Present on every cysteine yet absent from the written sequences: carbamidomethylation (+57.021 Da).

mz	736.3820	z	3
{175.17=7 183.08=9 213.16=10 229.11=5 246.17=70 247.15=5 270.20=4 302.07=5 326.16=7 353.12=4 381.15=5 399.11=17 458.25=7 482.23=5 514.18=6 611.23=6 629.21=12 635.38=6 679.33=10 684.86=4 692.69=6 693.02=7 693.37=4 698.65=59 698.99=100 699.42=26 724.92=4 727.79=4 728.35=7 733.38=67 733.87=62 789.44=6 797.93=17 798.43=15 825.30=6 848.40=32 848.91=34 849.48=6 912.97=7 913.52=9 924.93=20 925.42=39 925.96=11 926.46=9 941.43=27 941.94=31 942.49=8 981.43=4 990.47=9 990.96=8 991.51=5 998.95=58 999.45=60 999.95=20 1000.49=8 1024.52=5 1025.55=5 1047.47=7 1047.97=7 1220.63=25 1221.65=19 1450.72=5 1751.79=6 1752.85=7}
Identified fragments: 175.17 (y1), 183.08 (a2), 229.11 (y2-NH3), 246.17 (y2), 326.16 (b3), 458.25 (y4), 635.38 (y11^2+), 684.86 (y12^2+), 698.99 (y19^3+), 733.38 (y13^2+), 848.91 (y15^2+), 912.97 (y16^2+), 925.42 (y8-H2O), 941.94 (y17^2+), 981.43 (b18^2+), 990.47 (y18-NH3^2+ or y18-H2O^2+), 999.45 (y18^2+), 1024.52 (y9-H2O), 1025.55 (y9-NH3), 1047.47 (y19^2+)
Shortlist:
1. LPN[Deamidated]GETEPVVQVSELRPDAR (95%)
Calculated mass: 2206.1230 Da | Mass error: +0.5 ppm | Taxon: Trichodesmium erythraeum | Measured neutral mass: 2206.124 Da

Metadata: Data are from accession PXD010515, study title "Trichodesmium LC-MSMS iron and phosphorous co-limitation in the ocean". Biological source: Trichodesmium erythraeum IMS101. The sample: strain: IMS101. Proteins were subjected to digestion with trypsin. Mass spectrometer: Orbitrap Fusion. Fragment m/z values are accurate only to about 0.5.